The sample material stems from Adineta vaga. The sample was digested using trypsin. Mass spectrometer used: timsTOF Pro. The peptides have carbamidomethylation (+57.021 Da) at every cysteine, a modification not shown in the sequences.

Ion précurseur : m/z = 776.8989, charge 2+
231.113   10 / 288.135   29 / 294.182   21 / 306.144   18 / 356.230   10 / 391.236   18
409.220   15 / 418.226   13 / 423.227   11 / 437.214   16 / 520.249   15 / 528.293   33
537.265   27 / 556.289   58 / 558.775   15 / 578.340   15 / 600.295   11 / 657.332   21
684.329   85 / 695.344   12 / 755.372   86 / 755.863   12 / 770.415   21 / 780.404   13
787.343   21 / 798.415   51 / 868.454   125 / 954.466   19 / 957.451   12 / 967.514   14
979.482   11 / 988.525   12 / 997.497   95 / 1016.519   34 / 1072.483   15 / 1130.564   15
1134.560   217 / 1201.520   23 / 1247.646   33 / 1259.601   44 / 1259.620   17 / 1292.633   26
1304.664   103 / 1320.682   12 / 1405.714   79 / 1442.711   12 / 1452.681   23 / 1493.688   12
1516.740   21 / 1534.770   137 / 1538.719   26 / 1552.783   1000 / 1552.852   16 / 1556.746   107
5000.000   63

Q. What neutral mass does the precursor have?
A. It comes to 1551.783 Da, via (m/z − 1.00728) × 2.

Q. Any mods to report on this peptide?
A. No reportable modification.

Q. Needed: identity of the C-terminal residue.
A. K (lysine).

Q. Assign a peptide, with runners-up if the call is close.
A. FTGIHEIAFNEFK
P(correct): 99%

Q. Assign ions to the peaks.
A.
ion	m/z
b2-H2O	231.113
b3-H2O	288.135
y2	294.182
b3	306.144
int TGIH	409.220
y3	423.227
int GIHE	437.214
a5	528.293
y4	537.265
b5	556.289
y9-H2O++	558.775
y5	684.329
y6	755.372
a7	770.415
b7-H2O	780.404
b7	798.415
y7	868.454
y8-H2O	979.482
a9	988.525
y8	997.497
b9	1016.519
b10	1130.564
y9	1134.560
y10	1247.646
b11	1259.601
y11	1304.664
y12	1405.714
p	1552.783

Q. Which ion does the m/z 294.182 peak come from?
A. The peak at m/z 294.182 is assigned to y2, which represents the last 2 residues (FK), charge 1+.

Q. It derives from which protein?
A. polynucleotide adenylyltransferase (IZO911_LOCUS31936, A0A815AU33, Adineta steineri), residues 184 to 196 (other genes whose proteins hold it: 7).

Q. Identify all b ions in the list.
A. b3, b5, b7, b9, b10 and b11.

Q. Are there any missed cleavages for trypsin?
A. None were missed.